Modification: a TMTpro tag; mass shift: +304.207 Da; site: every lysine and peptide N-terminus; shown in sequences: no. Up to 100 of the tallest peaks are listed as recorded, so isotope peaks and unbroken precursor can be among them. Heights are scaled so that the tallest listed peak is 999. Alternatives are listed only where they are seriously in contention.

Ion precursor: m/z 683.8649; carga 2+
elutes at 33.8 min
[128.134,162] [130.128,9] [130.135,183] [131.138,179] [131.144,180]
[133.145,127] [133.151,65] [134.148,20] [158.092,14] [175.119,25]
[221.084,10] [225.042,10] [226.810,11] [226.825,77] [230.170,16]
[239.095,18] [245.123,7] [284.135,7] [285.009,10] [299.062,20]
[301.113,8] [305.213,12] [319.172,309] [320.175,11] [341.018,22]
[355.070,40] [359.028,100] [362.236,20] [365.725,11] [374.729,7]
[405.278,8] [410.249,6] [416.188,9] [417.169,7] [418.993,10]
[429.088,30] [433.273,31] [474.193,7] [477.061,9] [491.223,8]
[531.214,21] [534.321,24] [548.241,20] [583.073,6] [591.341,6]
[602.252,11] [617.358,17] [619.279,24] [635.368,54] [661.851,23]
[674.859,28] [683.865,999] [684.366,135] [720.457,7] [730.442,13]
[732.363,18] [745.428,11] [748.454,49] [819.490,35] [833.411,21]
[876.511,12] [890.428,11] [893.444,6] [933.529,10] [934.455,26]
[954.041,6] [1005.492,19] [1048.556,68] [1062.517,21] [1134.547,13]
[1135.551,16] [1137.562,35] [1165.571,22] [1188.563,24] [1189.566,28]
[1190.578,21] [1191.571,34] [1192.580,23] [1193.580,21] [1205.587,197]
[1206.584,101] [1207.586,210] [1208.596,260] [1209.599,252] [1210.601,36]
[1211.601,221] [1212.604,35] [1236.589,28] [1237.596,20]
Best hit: GATTIAGGDGSR
Conf.: confident
Other possibilities: nothing close
Mods: only the fixed ones
Elemental formula: C49[13C]7H96N16[15N]2O21
Calculated mass: 1365.7173 Da
Precursor mass error: -1.5 ppm
Bonds covered: 10 of 11
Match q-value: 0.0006
Precursor neutral mass: 1365.715 Da
Termini: one end was not made by the enzyme
Order not shown by the fragments: G10-S11
Peaks accounted for: 175.119 y_1, 319.172 y_3, 491.223 y_5, 548.241 y_6, 619.279 y_7, 732.363 y_8, 833.411 y_9, 934.455 y_10, 1005.492 y_11, 362.236 b_1, 433.273 b_2, 534.321 b_3, 635.368 b_4, 748.454 b_5, 819.490 b_6, 876.511 b_7, 933.529 b_8, 1048.556 b_9, 158.092 y_1-NH3, 245.123 y_2-NH3, 416.188 y_4-H2O, 417.169 y_4-NH3, 474.193 y_5-NH3, 531.214 y_6-NH3, 602.252 y_7-NH3, 617.358 b_4-H2O, 730.442 b_5-H2O, 405.278 a_2, 720.457 a_5, 674.859 prec-H2O^2+, 683.865 prec^2+, 301.113 internal AGGD, 305.213 tag ion, 128.134 reporter ion, 130.128 reporter ion, 130.135 reporter ion, 131.138 reporter ion, 131.144 reporter ion, 133.145 reporter ion, 133.151 reporter ion, 134.148 reporter ion, 320.175 y_3 iso1, 684.366 prec^2+ iso1

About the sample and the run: Digestion was done with trypsin. The experiment used Orbitrap Fusion Lumos as its mass spectrometer.